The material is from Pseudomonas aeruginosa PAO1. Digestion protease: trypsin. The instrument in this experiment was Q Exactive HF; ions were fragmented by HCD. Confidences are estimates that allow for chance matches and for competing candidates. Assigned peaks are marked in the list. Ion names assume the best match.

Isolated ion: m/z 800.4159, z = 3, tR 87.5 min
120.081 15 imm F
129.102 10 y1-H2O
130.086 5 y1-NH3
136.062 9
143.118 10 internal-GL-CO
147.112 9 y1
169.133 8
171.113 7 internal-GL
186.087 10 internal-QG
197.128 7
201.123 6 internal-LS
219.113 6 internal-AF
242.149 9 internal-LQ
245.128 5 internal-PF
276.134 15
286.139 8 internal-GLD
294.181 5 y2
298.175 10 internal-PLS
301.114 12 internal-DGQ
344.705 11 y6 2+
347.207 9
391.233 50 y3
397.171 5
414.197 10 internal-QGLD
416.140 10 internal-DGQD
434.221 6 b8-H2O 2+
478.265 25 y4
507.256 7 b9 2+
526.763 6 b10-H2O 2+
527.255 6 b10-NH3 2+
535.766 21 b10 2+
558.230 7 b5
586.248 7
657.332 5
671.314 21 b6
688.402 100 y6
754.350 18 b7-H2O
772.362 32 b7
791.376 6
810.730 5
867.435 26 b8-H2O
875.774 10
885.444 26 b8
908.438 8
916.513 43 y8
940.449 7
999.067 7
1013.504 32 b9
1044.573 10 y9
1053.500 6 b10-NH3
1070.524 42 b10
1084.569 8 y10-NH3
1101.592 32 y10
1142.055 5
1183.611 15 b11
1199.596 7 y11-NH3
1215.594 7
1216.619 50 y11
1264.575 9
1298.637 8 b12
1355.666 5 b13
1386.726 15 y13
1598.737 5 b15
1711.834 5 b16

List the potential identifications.
SAFHDLTLQGLDGQDLPLSPFK
Confidence: 0.99

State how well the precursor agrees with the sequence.
The theoretical m/z is 800.4129, which gives an error of +3.7 ppm.

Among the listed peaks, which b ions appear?
b5, b6, b7, b8, b9, b10, b11, b12, b13, b15 and b16.

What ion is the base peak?
Peak at m/z 688.402, assigned y6: the last 6 residues (PLSPFK), charge 1+.

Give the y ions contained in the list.
y1, y2, y3, y4, y6, y8, y9, y10, y11 and y13.